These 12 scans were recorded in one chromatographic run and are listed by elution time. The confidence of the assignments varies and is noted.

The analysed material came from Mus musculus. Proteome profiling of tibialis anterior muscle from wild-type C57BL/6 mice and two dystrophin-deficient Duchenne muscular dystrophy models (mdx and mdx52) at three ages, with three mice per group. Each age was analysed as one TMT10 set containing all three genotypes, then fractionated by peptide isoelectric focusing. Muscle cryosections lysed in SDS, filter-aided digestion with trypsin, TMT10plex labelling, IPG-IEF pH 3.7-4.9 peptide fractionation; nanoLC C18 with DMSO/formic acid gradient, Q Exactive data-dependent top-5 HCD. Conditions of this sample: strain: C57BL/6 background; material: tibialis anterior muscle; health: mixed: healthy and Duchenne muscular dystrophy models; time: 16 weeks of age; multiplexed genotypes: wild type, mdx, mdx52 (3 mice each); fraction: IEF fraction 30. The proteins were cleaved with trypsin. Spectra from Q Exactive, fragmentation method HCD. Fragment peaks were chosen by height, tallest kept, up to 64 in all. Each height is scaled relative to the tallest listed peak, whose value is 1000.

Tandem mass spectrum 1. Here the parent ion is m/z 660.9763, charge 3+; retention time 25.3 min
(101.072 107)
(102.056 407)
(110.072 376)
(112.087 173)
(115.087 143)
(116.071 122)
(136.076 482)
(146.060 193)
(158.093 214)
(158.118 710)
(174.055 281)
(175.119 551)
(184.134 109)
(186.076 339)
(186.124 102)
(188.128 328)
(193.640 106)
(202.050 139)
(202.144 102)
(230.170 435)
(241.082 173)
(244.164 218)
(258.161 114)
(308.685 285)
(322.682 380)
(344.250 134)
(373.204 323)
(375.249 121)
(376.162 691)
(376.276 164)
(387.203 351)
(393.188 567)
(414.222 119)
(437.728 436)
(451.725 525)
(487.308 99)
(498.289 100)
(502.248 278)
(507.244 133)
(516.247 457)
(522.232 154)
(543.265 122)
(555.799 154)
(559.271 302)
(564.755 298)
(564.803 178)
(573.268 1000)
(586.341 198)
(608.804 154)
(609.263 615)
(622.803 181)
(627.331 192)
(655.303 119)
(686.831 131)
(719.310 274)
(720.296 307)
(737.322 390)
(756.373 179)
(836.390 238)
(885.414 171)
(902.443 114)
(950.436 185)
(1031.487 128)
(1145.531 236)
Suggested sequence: (tmt)-REEEEENVQSEW(diox)R
Certainty: probable, 90%
Molecular formula: C78[13C]4H126N23[15N]O33
Assigned peaks: {"175.119": "y1", "393.188": "y2", "522.232": "y3", "609.263": "y4", "737.322": "y5", "836.390": "y6", "950.436": "y7", "193.640": "b1²⁺", "258.161": "b2²⁺", "322.682": "b3²⁺", "387.203": "b4²⁺", "902.443": "b5", "451.725": "b5²⁺", "1031.487": "b6", "516.247": "b6²⁺", "1145.531": "b7", "573.268": "b7²⁺", "622.803": "b8²⁺", "686.831": "b9²⁺", "158.093": "y1-NH3", "376.162": "y2-NH3", "719.310": "y5-H2O", "720.296": "y5-NH3", "498.289": "b2-NH3", "627.331": "b3-NH3", "756.373": "b4-NH3", "885.414": "b5-NH3", "507.244": "b6-H2O²⁺", "564.755": "b7-NH3²⁺", "655.303": "p-NH3³⁺", "101.072": "imm(Q)", "102.056": "imm(E)", "112.087": "imm(R-NH3)", "230.170": "intact tag"}

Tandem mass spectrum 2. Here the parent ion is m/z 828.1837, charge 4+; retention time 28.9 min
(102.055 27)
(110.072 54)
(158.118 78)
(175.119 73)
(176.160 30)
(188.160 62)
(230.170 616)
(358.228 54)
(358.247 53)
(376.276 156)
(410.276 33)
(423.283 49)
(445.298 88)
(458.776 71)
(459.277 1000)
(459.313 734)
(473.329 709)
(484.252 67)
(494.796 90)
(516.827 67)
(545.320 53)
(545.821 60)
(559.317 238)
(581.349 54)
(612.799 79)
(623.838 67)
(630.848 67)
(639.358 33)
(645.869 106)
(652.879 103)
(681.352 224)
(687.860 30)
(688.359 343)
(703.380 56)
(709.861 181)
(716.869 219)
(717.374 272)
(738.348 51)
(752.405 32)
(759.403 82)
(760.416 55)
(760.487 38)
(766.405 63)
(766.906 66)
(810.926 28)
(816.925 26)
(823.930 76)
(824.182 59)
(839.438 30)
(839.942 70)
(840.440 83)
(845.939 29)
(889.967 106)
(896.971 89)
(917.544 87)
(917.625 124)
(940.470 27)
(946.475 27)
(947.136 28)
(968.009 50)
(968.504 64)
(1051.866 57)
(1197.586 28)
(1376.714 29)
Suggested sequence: (tmt)-QK(tmt)SDAEE(me)DGVTGSQDEEDSK(tmt)PK(tmt)
Certainty: favoured, 65%
Other candidates: (tmt)-QK(tmt)SDAEED(me)GVTGSQDEEDSK(tmt)PK(tmt) (outside chance, 15%); (tmt)-QK(tmt)SDAE(me)EDGVTGSQDEEDSK(tmt)PK(tmt) (outside chance, 5%)
Assigned peaks (first sequence): {"376.276": "y1", "473.329": "y2", "917.625": "y4", "459.313": "y4²⁺", "516.827": "y5²⁺", "581.349": "y6²⁺", "645.869": "y7²⁺", "703.380": "y8²⁺", "810.926": "y10²⁺", "839.438": "y11²⁺", "889.967": "y12²⁺", "968.009": "y14²⁺", "358.228": "b1", "358.247": "b2²⁺", "917.544": "b4", "459.277": "b4²⁺", "494.796": "b5²⁺", "559.317": "b6²⁺", "630.848": "b7²⁺", "688.359": "b8²⁺", "716.869": "b9²⁺", "766.405": "b10²⁺", "816.925": "b11²⁺", "946.475": "b20³⁺", "823.930": "p-NH3⁴⁺", "445.298": "int K(tmt)S", "102.055": "imm(E)", "230.170": "intact tag", "717.374": "b9²⁺ M+1", "766.906": "b10²⁺ M+1", "824.182": "p-NH3⁴⁺ M+1", "968.504": "y14²⁺ M+1"}

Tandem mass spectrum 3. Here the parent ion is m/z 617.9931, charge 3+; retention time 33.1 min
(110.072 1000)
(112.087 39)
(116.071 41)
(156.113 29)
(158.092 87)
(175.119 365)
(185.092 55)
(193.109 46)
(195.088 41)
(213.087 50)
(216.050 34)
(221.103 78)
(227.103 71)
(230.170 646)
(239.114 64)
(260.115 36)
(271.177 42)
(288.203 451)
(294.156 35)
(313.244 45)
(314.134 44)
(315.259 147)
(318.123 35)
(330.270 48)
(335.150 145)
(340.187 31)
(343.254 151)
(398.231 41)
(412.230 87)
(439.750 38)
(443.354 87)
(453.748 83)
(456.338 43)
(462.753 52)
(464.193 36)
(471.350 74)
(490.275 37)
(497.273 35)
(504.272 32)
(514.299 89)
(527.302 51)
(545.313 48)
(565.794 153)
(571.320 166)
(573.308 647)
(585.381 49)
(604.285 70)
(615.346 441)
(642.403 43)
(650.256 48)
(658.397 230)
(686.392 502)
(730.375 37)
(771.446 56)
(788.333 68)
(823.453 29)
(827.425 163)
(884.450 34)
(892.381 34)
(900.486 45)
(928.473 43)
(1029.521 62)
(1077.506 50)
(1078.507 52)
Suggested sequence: (tmt)-DK(succ)IHTTPDTPEIR
Certainty: probable, 85%
Other candidates: something else (outside chance, 15%)
Molecular formula: C77[13C]4H131N20[15N]O28
Assigned peaks: {"175.119": "y1", "288.203": "y2", "514.299": "y4", "615.346": "y5", "730.375": "y6", "827.425": "y7", "928.473": "y8", "1029.521": "y9", "573.308": "b2", "686.392": "b3", "823.453": "b4", "412.230": "b4²⁺", "462.753": "b5²⁺", "158.092": "y1-NH3", "271.177": "y2-NH3", "497.273": "y4-NH3", "453.748": "b5-H2O²⁺", "504.272": "b6-H2O²⁺", "545.313": "a2", "658.397": "a3", "185.092": "int PD-CO", "213.087": "int PD", "221.103": "int HT-H2O", "227.103": "int PE", "239.114": "int HT", "314.134": "int TPD", "340.187": "int PEI", "110.072": "imm(H)", "112.087": "imm(R-NH3)", "230.170": "intact tag"}

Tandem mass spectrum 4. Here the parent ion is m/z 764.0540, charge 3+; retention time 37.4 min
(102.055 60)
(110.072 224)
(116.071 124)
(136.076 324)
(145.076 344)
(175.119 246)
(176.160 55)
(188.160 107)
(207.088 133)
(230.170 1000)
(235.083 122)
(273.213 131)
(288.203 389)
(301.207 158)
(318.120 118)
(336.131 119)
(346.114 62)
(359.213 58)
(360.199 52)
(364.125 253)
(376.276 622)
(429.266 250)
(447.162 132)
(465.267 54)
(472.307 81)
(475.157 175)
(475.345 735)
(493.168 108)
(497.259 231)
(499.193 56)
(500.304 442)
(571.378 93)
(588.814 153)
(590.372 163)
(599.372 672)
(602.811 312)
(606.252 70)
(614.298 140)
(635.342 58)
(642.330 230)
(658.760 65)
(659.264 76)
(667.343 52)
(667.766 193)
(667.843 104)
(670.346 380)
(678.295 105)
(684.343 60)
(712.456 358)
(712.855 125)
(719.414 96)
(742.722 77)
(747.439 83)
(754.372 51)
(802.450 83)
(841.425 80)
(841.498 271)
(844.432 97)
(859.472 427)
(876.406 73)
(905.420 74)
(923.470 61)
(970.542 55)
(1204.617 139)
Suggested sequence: (tmt)-AQAVLEED(-h2o)HYGM(ox)EDVK(tmt)
Certainty: probable, 85%
Other candidates: something else (outside chance, 15%)
Molecular formula: C94[13C]8H158N22[15N]2O33S
Assigned peaks: {"376.276": "y1", "475.345": "y2", "590.372": "y3", "719.414": "y4", "923.470": "y6", "301.207": "b1", "429.266": "b2", "500.304": "b3", "599.372": "b4", "712.456": "b5", "841.498": "b6", "970.542": "b7", "1204.617": "b9", "602.811": "b9²⁺", "684.343": "b10²⁺", "712.855": "b11²⁺", "802.450": "y5-CH4SO", "859.472": "y6-CH4SO", "273.213": "a1", "472.307": "a3", "571.378": "a4", "742.722": "p-CH4SO³⁺", "207.088": "int D(-h2o)H-CO", "235.083": "int D(-h2o)H", "346.114": "int ED(-h2o)H-H2O", "364.125": "int ED(-h2o)H", "493.168": "int EED(-h2o)H", "102.055": "imm(E)", "110.072": "imm(H)", "136.076": "imm(Y)", "230.170": "intact tag"}

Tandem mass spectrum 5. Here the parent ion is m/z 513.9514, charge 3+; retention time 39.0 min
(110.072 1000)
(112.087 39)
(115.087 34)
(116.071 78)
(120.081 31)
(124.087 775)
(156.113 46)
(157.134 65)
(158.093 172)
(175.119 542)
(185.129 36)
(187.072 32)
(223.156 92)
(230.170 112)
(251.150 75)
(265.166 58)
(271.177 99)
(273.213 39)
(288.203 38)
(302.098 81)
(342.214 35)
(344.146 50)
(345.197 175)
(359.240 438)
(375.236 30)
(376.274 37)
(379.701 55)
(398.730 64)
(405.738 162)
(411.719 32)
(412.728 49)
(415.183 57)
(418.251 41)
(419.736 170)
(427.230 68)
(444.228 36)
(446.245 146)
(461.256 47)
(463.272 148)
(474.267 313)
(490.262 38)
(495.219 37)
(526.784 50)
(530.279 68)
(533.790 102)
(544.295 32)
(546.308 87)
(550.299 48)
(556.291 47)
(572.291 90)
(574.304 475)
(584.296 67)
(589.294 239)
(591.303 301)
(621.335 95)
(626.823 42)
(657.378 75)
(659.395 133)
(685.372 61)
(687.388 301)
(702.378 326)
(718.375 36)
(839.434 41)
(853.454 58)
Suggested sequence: none found

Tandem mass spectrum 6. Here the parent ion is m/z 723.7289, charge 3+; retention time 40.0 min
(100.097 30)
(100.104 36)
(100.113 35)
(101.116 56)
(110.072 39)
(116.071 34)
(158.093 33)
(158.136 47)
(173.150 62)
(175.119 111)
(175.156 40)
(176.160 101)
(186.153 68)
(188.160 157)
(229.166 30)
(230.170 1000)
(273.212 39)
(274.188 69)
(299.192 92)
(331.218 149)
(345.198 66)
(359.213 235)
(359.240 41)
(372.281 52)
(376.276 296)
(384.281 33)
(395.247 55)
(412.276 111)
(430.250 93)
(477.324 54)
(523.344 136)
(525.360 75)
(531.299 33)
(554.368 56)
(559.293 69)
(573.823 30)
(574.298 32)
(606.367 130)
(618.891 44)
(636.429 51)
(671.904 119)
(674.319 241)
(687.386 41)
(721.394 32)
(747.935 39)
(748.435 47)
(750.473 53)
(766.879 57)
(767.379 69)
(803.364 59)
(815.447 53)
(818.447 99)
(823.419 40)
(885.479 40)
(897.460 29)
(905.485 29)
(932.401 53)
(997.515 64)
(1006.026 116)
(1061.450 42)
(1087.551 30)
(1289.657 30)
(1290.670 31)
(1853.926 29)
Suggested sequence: (tmt)-EAEDEEEK(tmt)NLFK(tmt) with an M+1 precursor
Certainty: secure, 99%
Molecular formula: C87[13C]12H157N18[15N]3O32
Assigned peaks: {"376.276": "y1", "523.344": "y2", "636.429": "y3", "750.473": "y4", "554.368": "y5²⁺", "618.891": "y6²⁺", "747.935": "y8²⁺", "905.485": "y11²⁺", "359.213": "b1", "430.250": "b2", "559.293": "b3", "674.319": "b4", "803.364": "b5", "932.401": "b6", "1061.450": "b7", "766.879": "b9²⁺", "823.419": "b10²⁺", "331.218": "a1", "531.299": "a3", "230.170": "intact tag", "748.435": "y8²⁺ M+1", "767.379": "b9²⁺ M+1"}

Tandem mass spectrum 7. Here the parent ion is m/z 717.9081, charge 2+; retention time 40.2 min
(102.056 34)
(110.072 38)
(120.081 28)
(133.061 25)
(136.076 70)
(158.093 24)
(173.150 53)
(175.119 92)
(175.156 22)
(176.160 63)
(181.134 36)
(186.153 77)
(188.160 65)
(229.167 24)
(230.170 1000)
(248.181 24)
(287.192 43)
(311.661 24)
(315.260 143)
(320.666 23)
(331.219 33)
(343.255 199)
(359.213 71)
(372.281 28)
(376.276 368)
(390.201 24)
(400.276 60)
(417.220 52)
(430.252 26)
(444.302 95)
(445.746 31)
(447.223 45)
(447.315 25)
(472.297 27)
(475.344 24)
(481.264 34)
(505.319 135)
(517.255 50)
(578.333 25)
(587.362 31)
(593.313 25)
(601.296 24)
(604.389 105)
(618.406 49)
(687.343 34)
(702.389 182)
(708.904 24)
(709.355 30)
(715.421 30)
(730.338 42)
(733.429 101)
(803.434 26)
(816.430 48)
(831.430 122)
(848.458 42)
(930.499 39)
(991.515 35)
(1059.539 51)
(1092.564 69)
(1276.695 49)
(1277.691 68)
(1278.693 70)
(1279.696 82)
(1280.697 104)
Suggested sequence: (tmt)-LTE(me)DEVEK(tmt)
Certainty: probable, 90%
Molecular formula: C57[13C]8H109N11[15N]2O22
Assigned peaks: {"376.276": "y1", "505.319": "y2", "604.389": "y3", "733.429": "y4", "848.458": "y5", "991.515": "y6", "1092.564": "y7", "343.255": "b1", "444.302": "b2", "587.362": "b3", "702.389": "b4", "831.430": "b5", "930.499": "b6", "1059.539": "b7", "715.421": "y4-H2O", "315.260": "a1", "803.434": "a5", "708.904": "p-H2O²⁺", "102.056": "imm(E)", "230.170": "intact tag"}

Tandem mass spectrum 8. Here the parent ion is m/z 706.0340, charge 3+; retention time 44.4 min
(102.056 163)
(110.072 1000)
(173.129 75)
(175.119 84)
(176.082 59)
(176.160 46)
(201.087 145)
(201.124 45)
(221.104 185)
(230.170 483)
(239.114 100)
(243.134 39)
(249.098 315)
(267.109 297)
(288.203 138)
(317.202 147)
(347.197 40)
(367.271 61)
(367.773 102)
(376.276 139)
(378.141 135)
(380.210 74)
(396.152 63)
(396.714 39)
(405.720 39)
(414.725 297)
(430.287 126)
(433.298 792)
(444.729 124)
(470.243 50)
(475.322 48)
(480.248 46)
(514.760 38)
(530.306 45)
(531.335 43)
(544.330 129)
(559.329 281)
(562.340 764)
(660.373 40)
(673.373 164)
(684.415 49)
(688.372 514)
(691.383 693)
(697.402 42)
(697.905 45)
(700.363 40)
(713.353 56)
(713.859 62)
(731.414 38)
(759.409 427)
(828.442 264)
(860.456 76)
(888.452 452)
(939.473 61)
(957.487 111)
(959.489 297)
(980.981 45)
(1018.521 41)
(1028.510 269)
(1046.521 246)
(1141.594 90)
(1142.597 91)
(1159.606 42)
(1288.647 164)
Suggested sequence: (tmt)-SLEEAEASLEHEEGK(tmt)
Certainty: secure, 99%
Molecular formula: C84[13C]8H148N20[15N]2O34
Assigned peaks: {"376.276": "y1", "433.298": "y2", "562.340": "y3", "691.383": "y4", "828.442": "y5", "414.725": "y5²⁺", "957.487": "y6", "317.202": "b1", "430.287": "b2", "559.329": "b3", "688.372": "b4", "759.409": "b5", "888.452": "b6", "959.489": "b7", "1046.521": "b8", "1159.606": "b9", "1288.647": "b10", "713.353": "b11²⁺", "544.330": "y3-H2O", "673.373": "y4-H2O", "405.720": "y5-H2O²⁺", "939.473": "y6-H2O", "470.243": "y6-H2O²⁺", "1028.510": "b8-H2O", "1141.594": "b9-H2O", "531.335": "a3", "660.373": "a4", "731.414": "a5", "860.456": "a6", "1018.521": "a8", "700.363": "p-NH3³⁺", "173.129": "int SL-CO", "201.087": "int EA", "201.124": "int SL", "239.114": "int EH-CO", "243.134": "int LE", "249.098": "int EH-H2O", "267.109": "int EH", "378.141": "int EHE-H2O", "396.152": "int EHE", "102.056": "imm(E)", "110.072": "imm(H)", "230.170": "intact tag", "713.859": "b11²⁺ M+1", "1142.597": "b9-H2O M+1"}

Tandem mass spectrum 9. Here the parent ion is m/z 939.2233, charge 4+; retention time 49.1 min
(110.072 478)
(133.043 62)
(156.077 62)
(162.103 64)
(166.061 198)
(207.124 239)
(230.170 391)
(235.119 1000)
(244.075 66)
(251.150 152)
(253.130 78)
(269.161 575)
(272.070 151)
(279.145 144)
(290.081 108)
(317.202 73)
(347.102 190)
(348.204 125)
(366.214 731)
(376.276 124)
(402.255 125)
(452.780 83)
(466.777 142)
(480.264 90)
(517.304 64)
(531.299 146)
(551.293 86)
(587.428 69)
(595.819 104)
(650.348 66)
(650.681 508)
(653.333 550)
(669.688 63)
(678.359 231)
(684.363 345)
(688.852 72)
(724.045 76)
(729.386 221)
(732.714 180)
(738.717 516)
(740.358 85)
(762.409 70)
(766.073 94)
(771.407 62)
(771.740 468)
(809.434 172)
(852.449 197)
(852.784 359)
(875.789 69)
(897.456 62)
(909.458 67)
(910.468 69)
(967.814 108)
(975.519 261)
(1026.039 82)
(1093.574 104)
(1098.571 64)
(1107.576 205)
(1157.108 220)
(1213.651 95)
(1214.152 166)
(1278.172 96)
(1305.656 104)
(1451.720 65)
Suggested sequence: (tmt)-K(tmt)SEEEEDATK(tmt)DTYVIEC(cam)EGIGMANPHL with an M+1 precursor
Certainty: secure, 99%
Molecular formula: C152[13C]12H261N36[15N]3O56S2
Assigned peaks: {"269.161": "y2", "366.214": "y3", "551.293": "y5", "909.458": "y9", "587.428": "b1", "402.255": "b3²⁺", "466.777": "b4²⁺", "531.299": "b5²⁺", "595.819": "b6²⁺", "1305.656": "b7", "653.333": "b7²⁺", "688.852": "b8²⁺", "975.519": "b11²⁺", "650.681": "b11³⁺", "1026.039": "b12²⁺", "684.363": "b12³⁺", "1107.576": "b13²⁺", "738.717": "b13³⁺", "1157.108": "b14²⁺", "771.740": "b14³⁺", "1213.651": "b15²⁺", "809.434": "b15³⁺", "1278.172": "b16²⁺", "967.814": "b19³⁺", "251.150": "y2-H2O", "348.204": "y3-H2O", "1098.571": "b13-H2O²⁺", "207.124": "int PH-CO", "235.119": "int PH", "272.070": "int EC(cam)-H2O", "290.081": "int EC(cam)", "347.102": "int C(cam)EG", "110.072": "imm(H)", "133.043": "imm(C(cam))", "230.170": "intact tag", "910.468": "y9 M+1", "1214.152": "b15²⁺ M+1"}

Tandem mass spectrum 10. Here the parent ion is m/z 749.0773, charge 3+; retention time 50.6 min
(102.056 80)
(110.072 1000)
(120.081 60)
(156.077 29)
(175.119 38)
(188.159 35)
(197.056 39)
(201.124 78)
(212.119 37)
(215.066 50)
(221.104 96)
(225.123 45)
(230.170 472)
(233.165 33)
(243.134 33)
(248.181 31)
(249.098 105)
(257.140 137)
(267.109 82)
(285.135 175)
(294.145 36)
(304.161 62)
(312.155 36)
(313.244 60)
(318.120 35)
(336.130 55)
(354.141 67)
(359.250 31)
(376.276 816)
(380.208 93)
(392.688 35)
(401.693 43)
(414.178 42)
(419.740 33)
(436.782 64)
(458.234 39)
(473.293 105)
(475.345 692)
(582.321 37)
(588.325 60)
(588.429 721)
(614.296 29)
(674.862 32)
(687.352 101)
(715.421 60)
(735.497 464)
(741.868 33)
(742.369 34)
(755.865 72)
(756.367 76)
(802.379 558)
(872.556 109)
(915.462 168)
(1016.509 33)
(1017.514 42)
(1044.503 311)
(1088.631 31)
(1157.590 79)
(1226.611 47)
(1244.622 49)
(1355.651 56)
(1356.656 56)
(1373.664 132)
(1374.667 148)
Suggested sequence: (tmt)-NDK(succ)DIELSEHFLVK(tmt)
Certainty: probable, 90%
Molecular formula: C95[13C]8H163N21[15N]2O32
Assigned peaks: {"376.276": "y1", "475.345": "y2", "588.429": "y3", "735.497": "y4", "872.556": "y5", "436.782": "y5²⁺", "1088.631": "y7", "687.352": "b3", "802.379": "b4", "401.693": "b4²⁺", "915.462": "b5", "458.234": "b5²⁺", "1044.503": "b6", "1157.590": "b7", "1244.622": "b8", "1373.664": "b9", "755.865": "b10²⁺", "359.250": "y1-NH3", "392.688": "b4-H2O²⁺", "1226.611": "b8-H2O", "614.296": "b8-NH3²⁺", "1355.651": "b9-H2O", "1016.509": "a6", "201.124": "int LS", "225.123": "int IE-H2O", "243.134": "int IE", "249.098": "int EH-H2O", "257.140": "int HF-CO", "267.109": "int EH", "285.135": "int HF", "336.130": "int SEH-H2O", "354.141": "int SEH", "414.178": "int EHF", "102.056": "imm(E)", "110.072": "imm(H)", "120.081": "imm(F)", "230.170": "intact tag", "756.367": "b10²⁺ M+1", "1017.514": "a6 M+1", "1356.656": "b9-H2O M+1", "1374.667": "b9 M+1"}

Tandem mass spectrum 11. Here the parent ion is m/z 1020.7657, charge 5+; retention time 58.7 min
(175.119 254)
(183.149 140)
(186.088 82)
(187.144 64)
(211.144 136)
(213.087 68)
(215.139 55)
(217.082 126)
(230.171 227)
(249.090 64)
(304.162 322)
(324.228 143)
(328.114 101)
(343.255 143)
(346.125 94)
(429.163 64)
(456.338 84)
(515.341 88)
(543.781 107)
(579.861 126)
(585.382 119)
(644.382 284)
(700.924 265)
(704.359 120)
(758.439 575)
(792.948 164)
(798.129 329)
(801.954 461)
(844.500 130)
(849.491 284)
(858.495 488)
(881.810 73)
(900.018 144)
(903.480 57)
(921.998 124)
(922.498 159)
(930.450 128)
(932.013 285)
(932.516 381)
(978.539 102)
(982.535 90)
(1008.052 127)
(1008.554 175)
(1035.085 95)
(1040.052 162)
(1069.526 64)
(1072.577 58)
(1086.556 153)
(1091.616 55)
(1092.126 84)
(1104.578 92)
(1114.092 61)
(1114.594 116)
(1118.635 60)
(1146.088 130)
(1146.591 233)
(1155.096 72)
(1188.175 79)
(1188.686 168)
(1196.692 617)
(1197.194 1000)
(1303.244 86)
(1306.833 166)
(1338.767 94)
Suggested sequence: (tmt)-LLESK(tmt)EELDSLM(ox)TDETIANVPILILGNK(tmt)IDRPEAISEER with an M+2 precursor
Certainty: secure, 99%
Molecular formula: C214[13C]12H381N52[15N]3O74S
Assigned peaks: {"175.119": "y1", "304.162": "y2", "704.359": "y6", "930.450": "y8", "1086.556": "y9", "543.781": "y9²⁺", "921.998": "y14²⁺", "978.539": "y15²⁺", "1035.085": "y16²⁺", "1091.616": "y17²⁺", "1196.692": "y19²⁺", "798.129": "y19³⁺", "1303.244": "y21²⁺", "1338.767": "y22²⁺", "343.255": "b1", "456.338": "b2", "585.382": "b3", "515.341": "b5²⁺", "579.861": "b6²⁺", "644.382": "b7²⁺", "700.924": "b8²⁺", "758.439": "b9²⁺", "801.954": "b10²⁺", "858.495": "b11²⁺", "932.013": "b12²⁺", "982.535": "b13²⁺", "1040.052": "b14²⁺", "1104.578": "b15²⁺", "1155.096": "b16²⁺", "1069.526": "y9-NH3", "1188.175": "y19-NH3²⁺", "792.948": "b10-H2O²⁺", "849.491": "b11-H2O²⁺", "1146.088": "b16-H2O²⁺", "1146.591": "b16-NH3²⁺", "183.149": "int PI-CO", "186.088": "int AN", "187.144": "int TI-CO", "211.144": "int PI", "215.139": "int TI", "217.082": "int ES", "249.090": "int M(ox)T", "324.228": "int PIL", "328.114": "int TDE-H2O", "346.125": "int TDE", "230.171": "intact tag", "922.498": "y14²⁺ M+1", "932.516": "b12²⁺ M+1", "1092.126": "y17²⁺ M+1", "1188.686": "y19-NH3²⁺ M+1", "1197.194": "y19²⁺ M+1"}

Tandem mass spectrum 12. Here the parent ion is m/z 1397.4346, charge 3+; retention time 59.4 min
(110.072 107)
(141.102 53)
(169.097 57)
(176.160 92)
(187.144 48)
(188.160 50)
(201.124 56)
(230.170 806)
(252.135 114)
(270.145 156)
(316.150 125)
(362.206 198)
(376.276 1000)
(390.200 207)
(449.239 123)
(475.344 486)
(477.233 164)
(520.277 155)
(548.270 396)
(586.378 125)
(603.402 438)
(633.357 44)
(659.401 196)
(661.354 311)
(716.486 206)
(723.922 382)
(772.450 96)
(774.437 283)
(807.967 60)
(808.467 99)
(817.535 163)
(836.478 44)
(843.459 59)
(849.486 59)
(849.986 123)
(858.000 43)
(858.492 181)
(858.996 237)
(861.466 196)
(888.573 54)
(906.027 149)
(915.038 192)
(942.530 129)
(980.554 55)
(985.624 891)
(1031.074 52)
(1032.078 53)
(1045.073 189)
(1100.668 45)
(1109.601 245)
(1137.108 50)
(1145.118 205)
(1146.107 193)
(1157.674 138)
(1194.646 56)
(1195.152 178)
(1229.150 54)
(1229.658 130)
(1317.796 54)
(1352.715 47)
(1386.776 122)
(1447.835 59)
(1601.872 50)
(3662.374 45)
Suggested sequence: (tmt)-C(cam)SALLSVK(tmt)EPATIMEEAVSIDVTQGDPATLQVK(tmt) with an M+2 precursor
Certainty: secure, 99%
Molecular formula: C174[13C]12H314N41[15N]3O59S2
Assigned peaks: {"376.276": "y1", "475.344": "y2", "603.402": "y3", "716.486": "y4", "817.535": "y5", "888.573": "y6", "985.624": "y7", "1157.674": "y9", "1386.776": "y11", "390.200": "b1", "477.233": "b2", "548.270": "b3", "661.354": "b4", "774.437": "b5", "861.466": "b6", "1317.796": "b8", "659.401": "b8²⁺", "723.922": "b9²⁺", "772.450": "b10²⁺", "807.967": "b11²⁺", "858.492": "b12²⁺", "915.038": "b13²⁺", "980.554": "b14²⁺", "1045.073": "b15²⁺", "1109.601": "b16²⁺", "1145.118": "b17²⁺", "1194.646": "b18²⁺", "586.378": "y3-NH3", "843.459": "b6-H2O", "942.530": "b7-H2O", "849.486": "b12-H2O²⁺", "849.986": "b12-NH3²⁺", "906.027": "b13-H2O²⁺", "1229.150": "b19-H2O²⁺", "1229.658": "b19-NH3²⁺", "362.206": "a1", "449.239": "a2", "520.277": "a3", "633.357": "a4", "141.102": "int PA-CO", "169.097": "int PA", "201.124": "int LS", "252.135": "int PAT-H2O", "270.145": "int PAT", "316.150": "int SID", "230.170": "intact tag", "808.467": "b11²⁺ M+1", "858.996": "b12²⁺ M+1", "1195.152": "b18²⁺ M+1"}